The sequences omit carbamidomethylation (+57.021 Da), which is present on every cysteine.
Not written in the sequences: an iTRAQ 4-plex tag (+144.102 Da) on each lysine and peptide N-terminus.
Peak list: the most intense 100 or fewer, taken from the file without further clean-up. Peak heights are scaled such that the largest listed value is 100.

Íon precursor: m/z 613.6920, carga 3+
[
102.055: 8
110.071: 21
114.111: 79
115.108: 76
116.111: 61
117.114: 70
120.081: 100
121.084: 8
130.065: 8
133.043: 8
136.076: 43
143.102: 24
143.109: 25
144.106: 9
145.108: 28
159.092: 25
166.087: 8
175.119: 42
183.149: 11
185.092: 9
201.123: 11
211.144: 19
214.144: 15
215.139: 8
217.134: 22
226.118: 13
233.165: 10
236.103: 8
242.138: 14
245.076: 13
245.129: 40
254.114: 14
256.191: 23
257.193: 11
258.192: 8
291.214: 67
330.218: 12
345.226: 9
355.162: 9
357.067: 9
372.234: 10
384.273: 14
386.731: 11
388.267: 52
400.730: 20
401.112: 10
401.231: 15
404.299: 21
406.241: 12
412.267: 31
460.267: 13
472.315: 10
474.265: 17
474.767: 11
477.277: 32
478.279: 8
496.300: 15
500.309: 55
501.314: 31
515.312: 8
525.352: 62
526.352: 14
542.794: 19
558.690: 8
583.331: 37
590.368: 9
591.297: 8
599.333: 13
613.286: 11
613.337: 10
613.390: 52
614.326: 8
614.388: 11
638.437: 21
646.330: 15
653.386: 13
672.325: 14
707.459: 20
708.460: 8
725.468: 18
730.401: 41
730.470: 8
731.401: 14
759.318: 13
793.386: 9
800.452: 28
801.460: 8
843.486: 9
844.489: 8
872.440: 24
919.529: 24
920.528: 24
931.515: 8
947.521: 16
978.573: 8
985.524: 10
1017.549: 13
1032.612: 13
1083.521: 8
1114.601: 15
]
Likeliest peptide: GPLLLSPSSLFSALHR (confidence 0.85) / GPILLSPSSLFSALHR (confidence 0.10)
The I/L forms fit the peaks equally well.
Modifications: only the fixed ones
Chemical formula: C82[13C]3H139N22[15N]O22
Precursor mass error: +0.3 ppm
Matched intensity: 40%
Observed mass: 1838.054 Da
Fragment matches under the best match: 175.119: y1, 496.300: y4, 583.331: y5, 730.401: y6, 843.486: y7, 1017.549: y9, 1114.601: y10, 412.267: b3, 525.352: b4, 638.437: b5, 725.468: b6, 707.459: b6-H2O, 978.573: b9-H2O, 384.273: a3, 110.071: Imm-H, 120.081: Imm-F, 145.108: intact tag, 114.111: tag reporter, 115.108: tag reporter, 116.111: tag reporter, 117.114: tag reporter, 121.084: Imm-F isotope, 526.352: b4 isotope, 708.460: b6-H2O isotope, 731.401: y6 isotope, 844.489: y7 isotope

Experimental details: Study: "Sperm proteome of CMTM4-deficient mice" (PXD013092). The analysed material came from Mus musculus. Experimental condition: material: sperm; itraq mix: Cmtm4 knockout and wild type. Protease for the digest: trypsin. The instrument used was Q Exactive.